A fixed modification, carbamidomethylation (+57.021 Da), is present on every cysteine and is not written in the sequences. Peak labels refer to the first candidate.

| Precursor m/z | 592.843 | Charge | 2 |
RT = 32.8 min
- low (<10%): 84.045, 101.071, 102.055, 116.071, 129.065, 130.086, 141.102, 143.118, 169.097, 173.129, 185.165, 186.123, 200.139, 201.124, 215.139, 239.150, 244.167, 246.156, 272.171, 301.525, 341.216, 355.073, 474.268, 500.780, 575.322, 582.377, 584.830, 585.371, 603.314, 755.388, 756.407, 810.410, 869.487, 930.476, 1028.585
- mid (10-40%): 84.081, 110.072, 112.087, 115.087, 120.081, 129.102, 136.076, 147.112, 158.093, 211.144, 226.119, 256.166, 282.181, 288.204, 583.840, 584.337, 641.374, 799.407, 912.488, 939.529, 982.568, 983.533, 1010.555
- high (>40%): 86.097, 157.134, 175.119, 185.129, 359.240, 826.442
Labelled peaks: y1 175.119; y2 246.156; y3 359.240; y4 474.268; y5 603.314; y9^2 500.780; b2 185.129; b3 256.166; b6 582.377; b8 826.442; b9 939.529; b10 1010.555; y1-NH3 158.093; y7-NH3 799.407; y8-NH3 912.488; y9-NH3 983.533; a2 157.134; a10 982.568; precursor-H2O^2 583.840; immonium E-H2O 84.045; immonium L/I 86.097; immonium E 102.055; immonium R-NH3 112.087; precursor-H2O^2 iso1 584.337
Best candidate: ALALGREDLAR (near certain, 99%)
Calculated mass: 1183.6673 Da | Explained intensity: 62% | Protein: PspA/IM30 family protein (OGH68_09520, A0ABY6I4D9)

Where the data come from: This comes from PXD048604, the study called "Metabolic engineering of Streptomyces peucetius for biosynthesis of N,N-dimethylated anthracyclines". Source organism: Streptomyces peucetius subsp. caesius. Peptides were generated by digestion with trypsin. The instrument in this experiment was Q Exactive HF; ions were fragmented by HCD.